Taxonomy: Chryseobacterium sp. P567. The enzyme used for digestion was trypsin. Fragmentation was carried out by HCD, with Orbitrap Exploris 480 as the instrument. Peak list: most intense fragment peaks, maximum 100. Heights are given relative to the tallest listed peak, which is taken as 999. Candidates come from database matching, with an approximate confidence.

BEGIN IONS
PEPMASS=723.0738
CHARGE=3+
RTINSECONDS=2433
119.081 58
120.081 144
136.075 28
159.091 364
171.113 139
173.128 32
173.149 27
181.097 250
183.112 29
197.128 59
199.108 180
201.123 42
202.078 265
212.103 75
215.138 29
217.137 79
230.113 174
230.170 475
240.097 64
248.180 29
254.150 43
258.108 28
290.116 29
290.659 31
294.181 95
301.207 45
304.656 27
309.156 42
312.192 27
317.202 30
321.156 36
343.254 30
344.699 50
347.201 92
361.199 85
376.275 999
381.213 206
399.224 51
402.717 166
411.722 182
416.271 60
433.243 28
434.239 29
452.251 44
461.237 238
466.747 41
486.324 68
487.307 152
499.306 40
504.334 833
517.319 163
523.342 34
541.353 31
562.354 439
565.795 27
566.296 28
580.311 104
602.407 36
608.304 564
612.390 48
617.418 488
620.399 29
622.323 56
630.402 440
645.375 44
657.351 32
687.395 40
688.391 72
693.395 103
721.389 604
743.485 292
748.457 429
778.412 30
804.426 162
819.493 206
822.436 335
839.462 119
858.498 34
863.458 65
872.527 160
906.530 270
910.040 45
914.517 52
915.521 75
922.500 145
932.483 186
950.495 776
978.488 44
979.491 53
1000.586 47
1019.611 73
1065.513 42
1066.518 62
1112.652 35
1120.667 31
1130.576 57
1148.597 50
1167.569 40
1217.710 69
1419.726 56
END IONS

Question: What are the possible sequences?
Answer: [TMT6plex]-AC[Carbamidomethyl]FITQPTLSAMIQK[TMT6plex] (99%)

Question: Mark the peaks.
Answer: [(376.275, "y1"), (504.334, "y2"), (617.418, "y3"), (748.457, "y4"), (819.493, "y5"), (906.530, "y6"), (1019.611, "y7"), (1120.667, "y8"), (1217.710, "y9"), (301.207, "b1"), (461.237, "b2"), (608.304, "b3"), (721.389, "b4"), (822.436, "b5"), (950.495, "b6"), (1148.597, "b8"), (486.324, "y2-H2O"), (487.307, "y2-NH3"), (804.426, "b5-H2O"), (932.483, "b6-H2O"), (1130.576, "b8-H2O"), (433.243, "a2"), (580.311, "a3"), (693.395, "a4"), (922.500, "a6"), (171.113, "internal PT-CO"), (173.128, "internal LS-CO"), (181.097, "internal PT-H2O"), (183.112, "internal LS-H2O"), (197.128, "internal IT-H2O"), (199.108, "internal PT"), (201.123, "internal LS"), (212.103, "internal TQ-H2O"), (215.138, "internal IT"), (230.113, "internal TQ"), (290.116, "internal SAM"), (294.181, "internal PTL-H2O"), (312.192, "internal PTL"), (399.224, "internal PTLS"), (120.081, "imm(F)"), (230.170, "tag ion")]